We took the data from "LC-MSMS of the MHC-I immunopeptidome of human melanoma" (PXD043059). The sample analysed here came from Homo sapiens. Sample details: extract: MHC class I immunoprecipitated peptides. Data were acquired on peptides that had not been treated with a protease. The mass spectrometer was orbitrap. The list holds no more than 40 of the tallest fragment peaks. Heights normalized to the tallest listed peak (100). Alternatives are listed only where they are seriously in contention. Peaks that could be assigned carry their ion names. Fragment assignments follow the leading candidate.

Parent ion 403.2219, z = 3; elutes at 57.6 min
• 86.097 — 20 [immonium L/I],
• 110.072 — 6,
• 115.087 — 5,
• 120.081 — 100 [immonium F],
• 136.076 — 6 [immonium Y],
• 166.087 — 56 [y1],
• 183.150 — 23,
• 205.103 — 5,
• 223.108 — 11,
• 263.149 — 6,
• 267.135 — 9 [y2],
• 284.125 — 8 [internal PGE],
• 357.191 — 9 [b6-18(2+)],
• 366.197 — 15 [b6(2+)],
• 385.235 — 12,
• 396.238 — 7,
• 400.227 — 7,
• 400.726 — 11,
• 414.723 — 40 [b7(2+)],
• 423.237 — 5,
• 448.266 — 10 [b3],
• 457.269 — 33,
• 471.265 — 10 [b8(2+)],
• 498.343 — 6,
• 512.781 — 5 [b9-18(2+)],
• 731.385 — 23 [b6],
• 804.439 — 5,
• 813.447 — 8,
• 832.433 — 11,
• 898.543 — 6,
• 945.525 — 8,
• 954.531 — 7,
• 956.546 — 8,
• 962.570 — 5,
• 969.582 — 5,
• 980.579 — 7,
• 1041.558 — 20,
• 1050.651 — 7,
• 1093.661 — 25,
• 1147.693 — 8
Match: RYKPGEPITF
P(correct): 99%
Mods: none | Elemental formula: C57H86N14O15 | Monoisotopic mass: 1206.6397 Da | Mass error: +3.4 ppm | Share of listed intensity explained: 54% | Bond coverage: 5 of 9 | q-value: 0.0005 | Protein match: DENN domain-containing protein 1B (DENND1B, Q6P3S1) | Location: 346-355 | Species: Homo sapiens | Neutral mass: 1206.644 Da | Residues whose order the peaks leave open: R1-K3, P4-E6